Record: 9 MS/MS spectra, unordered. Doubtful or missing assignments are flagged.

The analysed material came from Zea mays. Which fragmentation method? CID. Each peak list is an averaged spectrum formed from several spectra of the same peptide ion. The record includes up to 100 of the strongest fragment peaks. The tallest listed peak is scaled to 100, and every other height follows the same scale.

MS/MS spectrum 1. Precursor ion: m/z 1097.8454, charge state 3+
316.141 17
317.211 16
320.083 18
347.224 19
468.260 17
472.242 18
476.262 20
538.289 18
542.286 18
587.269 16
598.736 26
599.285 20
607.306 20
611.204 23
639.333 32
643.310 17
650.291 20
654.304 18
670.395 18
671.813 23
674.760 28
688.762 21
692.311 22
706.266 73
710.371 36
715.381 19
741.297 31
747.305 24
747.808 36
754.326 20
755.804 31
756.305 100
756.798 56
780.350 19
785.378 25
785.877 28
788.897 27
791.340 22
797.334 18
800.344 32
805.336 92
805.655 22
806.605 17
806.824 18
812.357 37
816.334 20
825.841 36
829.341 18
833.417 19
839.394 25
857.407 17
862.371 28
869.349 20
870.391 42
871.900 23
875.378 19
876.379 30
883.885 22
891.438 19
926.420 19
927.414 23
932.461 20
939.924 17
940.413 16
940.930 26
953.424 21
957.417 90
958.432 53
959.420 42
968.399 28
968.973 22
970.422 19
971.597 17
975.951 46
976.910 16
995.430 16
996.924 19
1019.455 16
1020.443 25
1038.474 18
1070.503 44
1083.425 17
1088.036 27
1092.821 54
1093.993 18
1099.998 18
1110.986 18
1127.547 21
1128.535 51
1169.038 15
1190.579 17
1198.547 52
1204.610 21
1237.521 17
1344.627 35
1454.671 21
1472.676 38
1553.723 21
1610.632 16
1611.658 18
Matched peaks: y(3) +LSK at 347.224; y(4) +E at 476.262; y(5) +Y at 639.333; y(6) +A at 710.371; y(7) +C[Carbamidomethyl] at 870.391; y(8) +S at 957.417; y(9) +L at 1070.503; y(10) +G at 1127.547; y(11) +A at 1198.547; y(12) 2+ +S at 643.310; y(13) 2+ +G at 671.813; y(16) 2+ +VGA at 785.378; y(18) 2+ +VI at 891.438; b(12) 2+ at 706.266; b(13) 2+ +V at 755.804; b(14) 2+ +V at 805.336; b(17) 2+ +IVG at 939.924; y(8)-NH3 at 940.413; y(17)-NH3 2+ at 833.417; y(19)-NH3 2+ at 932.461; b(20)-H2O 2+ at 1038.474; internal TDV at 316.141; y(16) 2+ isotope at 785.877; y(8) isotope at 958.432; y(8) 2nd isotope at 959.420
Match: YMTDM[Oxidation]ITHADTDVVIVGAGSAGLSC[Carbamidomethyl]AYELSK
Estimated confidence: 65%
Alternatives: YM[Oxidation]TDMITHADTDVVIVGAGSAGLSC[Carbamidomethyl]AYELSK, 30%
Same sequence; the site is what is uncertain.

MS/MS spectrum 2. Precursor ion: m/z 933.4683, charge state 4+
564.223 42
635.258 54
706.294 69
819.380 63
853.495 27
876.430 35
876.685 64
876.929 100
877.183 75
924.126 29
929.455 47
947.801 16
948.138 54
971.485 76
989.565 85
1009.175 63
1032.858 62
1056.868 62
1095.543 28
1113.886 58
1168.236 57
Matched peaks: y(7) at 853.495; y(25) 3+ at 924.126; y(26) 3+ +A at 947.801; y(27) 3+ +A at 971.485; y(28) 3+ +I at 1009.175; y(29) 3+ +A at 1032.858; y(32) 3+ +GDA at 1113.886; y(33) 3+ +Y at 1168.236; y(33) 4+ at 876.430; b(5) at 564.223; b(6) +A at 635.258; b(7) +A at 706.294; b(8) +I at 819.380; b(18) 2+ at 876.929; y(33) 4+ isotope at 876.685; y(26) 3+ isotope at 948.138
Match: VEYGDAAIAADQAGAHVISHAFPHTYGQPLAHFLR
Estimated confidence: 90%

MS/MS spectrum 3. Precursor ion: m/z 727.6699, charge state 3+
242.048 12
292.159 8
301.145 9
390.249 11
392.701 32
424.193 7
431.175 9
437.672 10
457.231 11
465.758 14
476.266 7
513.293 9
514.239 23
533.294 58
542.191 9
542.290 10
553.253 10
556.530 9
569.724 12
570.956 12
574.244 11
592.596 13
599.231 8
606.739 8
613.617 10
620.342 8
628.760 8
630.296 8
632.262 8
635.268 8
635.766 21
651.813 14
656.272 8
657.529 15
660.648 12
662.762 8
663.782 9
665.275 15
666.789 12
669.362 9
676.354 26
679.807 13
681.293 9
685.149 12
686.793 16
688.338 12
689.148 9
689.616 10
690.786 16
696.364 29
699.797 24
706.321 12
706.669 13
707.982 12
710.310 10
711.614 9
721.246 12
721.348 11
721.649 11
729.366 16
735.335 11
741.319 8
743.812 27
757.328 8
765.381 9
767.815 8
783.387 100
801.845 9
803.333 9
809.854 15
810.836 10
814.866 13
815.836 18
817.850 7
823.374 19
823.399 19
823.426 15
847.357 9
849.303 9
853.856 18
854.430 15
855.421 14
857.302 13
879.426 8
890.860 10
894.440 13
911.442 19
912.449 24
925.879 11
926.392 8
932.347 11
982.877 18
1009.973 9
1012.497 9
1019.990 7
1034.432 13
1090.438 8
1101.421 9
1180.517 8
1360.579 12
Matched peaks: y(4) at 476.266; y(5) +G at 533.294; y(6) +Y at 696.364; y(7) +S at 783.387; y(8) +A at 854.430; y(9) +G at 911.442; y(10) +T at 1012.497; y(13) 2+ +AC[Carbamidomethyl]D at 679.807; y(15) 2+ +IM[Oxidation] at 809.854; b(2) +YK at 292.159; b(6) at 676.354; b(7) +M[Oxidation] at 823.399; b(8) +A at 894.440; b(11) 2+ +C[Carbamidomethyl]DT at 635.766; b(13) 2+ +GA at 699.797; y(7)-H2O at 765.381; y(12)-H2O 2+ at 635.268; b(13)-H2O 2+ at 690.786; b(15)-H2O 2+ at 815.836; prec-CH4SO 3+ at 706.321; prec-H2O 3+ at 721.649; internal KDG at 301.145; y(8) isotope at 855.421
Match: YKDGVIM[Oxidation]AC[Carbamidomethyl]DTGASYGSTLR
Estimated confidence: 99%

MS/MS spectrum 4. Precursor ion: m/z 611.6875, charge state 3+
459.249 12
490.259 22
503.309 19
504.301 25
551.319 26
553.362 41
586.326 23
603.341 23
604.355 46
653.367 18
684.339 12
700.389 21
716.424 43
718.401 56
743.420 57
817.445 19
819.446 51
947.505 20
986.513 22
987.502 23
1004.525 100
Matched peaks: y(5) at 503.309; y(6) +T at 604.355; y(7) +N at 718.401; y(8) +T at 819.446; y(10) +GA at 947.505; y(11) +G at 1004.525; b(5) at 553.362; b(6) +Y at 716.424; y(7)-H2O at 700.389; y(11)-H2O at 986.513; y(11)-NH3 at 987.502
Match: VLLLNYIGGATNTGIVSK
Estimated confidence: 90%

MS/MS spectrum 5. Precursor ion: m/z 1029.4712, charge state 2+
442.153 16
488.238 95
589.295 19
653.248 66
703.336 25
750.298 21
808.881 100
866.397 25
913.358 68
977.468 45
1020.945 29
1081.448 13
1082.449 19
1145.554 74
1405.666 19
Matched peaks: y(6) at 589.295; y(10) at 977.468; y(12) +PA at 1145.554; y(14) +PY at 1405.666; y(14) 2+ at 703.336; y(16) 2+ +PN at 808.881; y(17) 2+ +D at 866.397; b(3) +YYD at 442.153; b(5) +PN at 653.248; b(6) +P at 750.298; b(7) +Y at 913.358; b(9) +PA at 1081.448; prec-NH3 2+ at 1020.945
Match: YYDPNPYPAPAGYANAGTR
Estimated confidence: 90%

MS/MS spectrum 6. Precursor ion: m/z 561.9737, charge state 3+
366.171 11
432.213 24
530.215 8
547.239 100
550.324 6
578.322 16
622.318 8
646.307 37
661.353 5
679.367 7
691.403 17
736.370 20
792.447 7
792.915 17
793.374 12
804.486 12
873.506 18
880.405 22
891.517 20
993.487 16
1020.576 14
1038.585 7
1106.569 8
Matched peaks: y(4) at 432.213; y(5) +N[Deamidated] at 547.239; y(6) +V at 646.307; y(7) +F at 793.374; y(8) +S at 880.405; y(9) +L at 993.487; y(10) +I at 1106.569; y(11) 2+ +H at 622.318; y(13) 2+ +DL at 736.370; y(14) 2+ +L at 792.915; b(5) at 578.322; b(6) +I at 691.403; b(7) +L at 804.486; b(8) +S at 891.517; b(9) +F at 1038.585; y(5)-NH3 at 530.215; b(8)-H2O at 873.506; b(9)-H2O at 1020.576; a(5) at 550.324; internal DLH at 366.171
Match: VLDLHILSFVN[Deamidated]GAER
Estimated confidence: 99%

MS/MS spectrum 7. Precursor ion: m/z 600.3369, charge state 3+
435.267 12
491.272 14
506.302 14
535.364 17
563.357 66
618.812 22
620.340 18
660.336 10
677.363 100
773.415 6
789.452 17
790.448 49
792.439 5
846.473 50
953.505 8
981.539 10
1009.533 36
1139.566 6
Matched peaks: y(3) +IFR at 435.267; y(4) +A at 506.302; y(5) +N at 620.340; y(6) +G at 677.363; y(7) +L at 790.448; y(8) +Y at 953.505; y(10) +EG at 1139.566; y(11) 2+ +P at 618.812; b(5) at 563.357; b(7) +PE at 789.452; b(8) +G at 846.473; b(9) +Y at 1009.533; y(6)-NH3 at 660.336; y(7)-NH3 at 773.415; a(5) at 535.364; a(9) at 981.539
Match: VRPPLPEGYLGNAIFR
Estimated confidence: 99%

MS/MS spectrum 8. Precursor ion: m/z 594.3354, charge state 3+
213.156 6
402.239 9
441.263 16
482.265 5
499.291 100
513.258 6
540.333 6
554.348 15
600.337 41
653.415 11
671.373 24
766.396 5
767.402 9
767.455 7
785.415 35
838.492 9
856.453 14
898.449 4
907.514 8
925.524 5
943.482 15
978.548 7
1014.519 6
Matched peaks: y(4) at 402.239; y(5) +P at 499.291; y(6) +T at 600.337; y(7) +A at 671.373; y(8) +N at 785.415; y(9) +A at 856.453; y(10) +S at 943.482; y(11) +A at 1014.519; b(2) +VL at 213.156; b(4) +LD at 441.263; b(5) +I at 554.348; b(6) +V at 653.415; b(7) +N at 767.455; b(8) +A at 838.492; b(9) +S at 925.524; y(5)-NH3 at 482.265; y(8)-H2O at 767.402; b(9)-H2O at 907.514; b(10)-H2O at 978.548
Match: VLLDIVNASANATPGLGR
Estimated confidence: 99%

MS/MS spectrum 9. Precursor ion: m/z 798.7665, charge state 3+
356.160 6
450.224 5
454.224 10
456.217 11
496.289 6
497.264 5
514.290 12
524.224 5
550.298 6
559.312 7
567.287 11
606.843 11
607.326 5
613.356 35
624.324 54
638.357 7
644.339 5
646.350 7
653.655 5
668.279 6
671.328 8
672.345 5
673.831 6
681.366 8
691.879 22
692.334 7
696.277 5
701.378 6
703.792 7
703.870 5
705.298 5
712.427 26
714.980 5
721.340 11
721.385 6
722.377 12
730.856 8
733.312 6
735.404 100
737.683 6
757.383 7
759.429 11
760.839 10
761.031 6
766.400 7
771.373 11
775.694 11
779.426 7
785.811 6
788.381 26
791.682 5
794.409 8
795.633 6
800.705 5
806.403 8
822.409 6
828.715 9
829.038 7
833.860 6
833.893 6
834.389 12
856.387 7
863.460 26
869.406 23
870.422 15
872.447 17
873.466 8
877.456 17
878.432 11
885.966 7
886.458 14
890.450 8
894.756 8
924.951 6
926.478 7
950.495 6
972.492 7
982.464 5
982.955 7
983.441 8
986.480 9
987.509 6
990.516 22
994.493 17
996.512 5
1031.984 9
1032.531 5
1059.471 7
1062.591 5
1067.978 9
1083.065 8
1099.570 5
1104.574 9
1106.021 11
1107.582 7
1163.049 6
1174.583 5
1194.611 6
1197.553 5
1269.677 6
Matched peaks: y(6) at 638.357; y(7) +P at 735.404; y(8) +Q at 863.460; y(9) +M at 994.493; y(10) +L at 1107.582; y(11) +S at 1194.611; y(17) 2+ at 885.966; y(18) 2+ +E at 950.495; b(6) at 624.324; b(7) +P at 721.385; b(10) +PAT at 990.516; b(21) 2+ at 1104.574; y(17)-NH3 2+ at 877.456; b(9)-NH3 at 872.447; b(10)-H2O at 972.492; b(13)-H2O at 1269.677; b(19)-H2O 2+ at 996.512; internal PNIE at 454.224; internal PRPPTP at 646.350; y(17) 2+ isotope at 886.458
Match: VAPNIEPPATPLSLMQPRPPTPA
Estimated confidence: 99%